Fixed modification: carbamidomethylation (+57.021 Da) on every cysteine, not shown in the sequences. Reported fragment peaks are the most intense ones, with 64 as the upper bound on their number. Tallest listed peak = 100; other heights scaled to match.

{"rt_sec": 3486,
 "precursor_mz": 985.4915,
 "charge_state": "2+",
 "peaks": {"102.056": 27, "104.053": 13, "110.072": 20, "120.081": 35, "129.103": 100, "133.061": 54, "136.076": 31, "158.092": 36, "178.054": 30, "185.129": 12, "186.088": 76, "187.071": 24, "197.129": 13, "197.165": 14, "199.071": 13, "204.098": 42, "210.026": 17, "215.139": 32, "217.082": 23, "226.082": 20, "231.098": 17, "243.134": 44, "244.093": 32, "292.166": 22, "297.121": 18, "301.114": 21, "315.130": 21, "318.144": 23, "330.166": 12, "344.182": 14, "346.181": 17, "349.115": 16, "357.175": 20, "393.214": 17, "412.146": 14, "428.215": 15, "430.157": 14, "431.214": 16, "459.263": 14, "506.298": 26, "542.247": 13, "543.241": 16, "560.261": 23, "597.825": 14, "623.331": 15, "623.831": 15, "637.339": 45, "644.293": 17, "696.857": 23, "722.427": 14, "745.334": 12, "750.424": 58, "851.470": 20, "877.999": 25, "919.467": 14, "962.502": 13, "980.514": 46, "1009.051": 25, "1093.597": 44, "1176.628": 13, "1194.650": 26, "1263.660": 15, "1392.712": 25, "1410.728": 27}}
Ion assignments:
- 186.09: y2-H2O
- 750.42: b6
- 133.06: y1
- 980.51: b8
- 637.34: b5
- 243.13: EL internal
- 1093.60: b9
- 204.10: y2
- 215.14: TL internal
- 244.09: EN internal
- 136.08: imm. Y
- 102.06: imm. E
- 1410.73: b12
- 506.30: b4
- 1194.65: b10
- 1392.71: b12-H2O
- 187.07: y2-NH3
- 217.08: SE internal
- 696.86: b12-H2O^2+
- 318.14: y3
- 292.17: b2
- 301.11: y3-NH3
- 315.13: ENA internal
- 851.47: b7
- 357.18: LEN internal
- 226.08: EN-H2O internal
- 297.12: ENA-H2O internal
- 393.21: b3
- 346.18: TLM internal
- 231.10: TE internal
- 543.24: y5-NH3
- 431.21: ELTS internal
- 1263.66: b11-H2O
- 428.22: LENA internal
- 919.47: b16^2+
- 430.16: y4-NH3
- 722.43: a6
- 344.18: ITE internal
- 459.26: TLMI internal
- 597.83: b10^2+
- 104.05: imm. M
- 197.13: TL-H2O internal
- 199.07: SE-H2O internal
- 962.50: b8-H2O
- 1176.63: b10-H2O
- 330.17: SEL internal
Suggested sequence: KYTLMITELTSELENAN
Confidence in the match: 0.99
Mods: none; Molecular formula: C85H140N20O31S; Mass error: -1.5 ppm; Share of listed intensity explained: 72%; Residues whose order the peaks leave open: K1-Y2, S11-E12, L13-E14

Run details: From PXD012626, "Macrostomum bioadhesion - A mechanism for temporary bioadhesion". The biological material was derived from Macrostomum lignano. Recorded for this sample: strain: DV1; material: tail tissue; extract: deglycosylated. Proteins were digested with Lys-N. Acquisition details: instrument Q Exactive, fragmentation HCD.